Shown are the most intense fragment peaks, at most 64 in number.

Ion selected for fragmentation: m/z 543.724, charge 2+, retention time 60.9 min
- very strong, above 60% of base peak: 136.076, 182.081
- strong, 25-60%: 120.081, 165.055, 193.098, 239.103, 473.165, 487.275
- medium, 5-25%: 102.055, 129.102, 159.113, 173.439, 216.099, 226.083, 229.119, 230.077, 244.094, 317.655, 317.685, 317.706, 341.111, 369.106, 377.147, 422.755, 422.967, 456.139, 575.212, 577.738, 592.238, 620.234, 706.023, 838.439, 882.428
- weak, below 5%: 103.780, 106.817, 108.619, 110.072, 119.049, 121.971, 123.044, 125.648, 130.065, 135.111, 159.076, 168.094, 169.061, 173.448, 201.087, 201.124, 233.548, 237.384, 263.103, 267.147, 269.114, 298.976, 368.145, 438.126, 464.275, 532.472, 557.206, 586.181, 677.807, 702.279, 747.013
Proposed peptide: NENDFVEGY (99%)
Formula: C47H63N11O19 | Monoisotopic mass: 1085.4302 Da | Share of listed intensity explained: 55% | Protein match: Chondroitin sulfate N-acetylgalactosaminyltransferase 2 (CSGALNACT2, Q8N6G5) | Protein positions: 214-222
Fragment ions: y1 (182.081), y2 (239.103), y3 (368.145), b2 (244.094), b4 (473.165), b5 (620.234), b2-H2O (226.083), b3-NH3 (341.111), b4-NH3 (456.139), b6-NH3 (702.279), a2 (216.099), a5 (592.238), internal VE-CO (201.124), internal VE (229.119), internal ND (230.077), internal DF (263.103), internal NDF (377.147), imm(E) (102.055), imm(F) (120.081), imm(Y) (136.076)

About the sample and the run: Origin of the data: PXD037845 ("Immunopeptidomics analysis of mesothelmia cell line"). The sample derives from Homo sapiens. The analysis was done without digesting the sample with a protease. Mass spectrometer used: Orbitrap Fusion.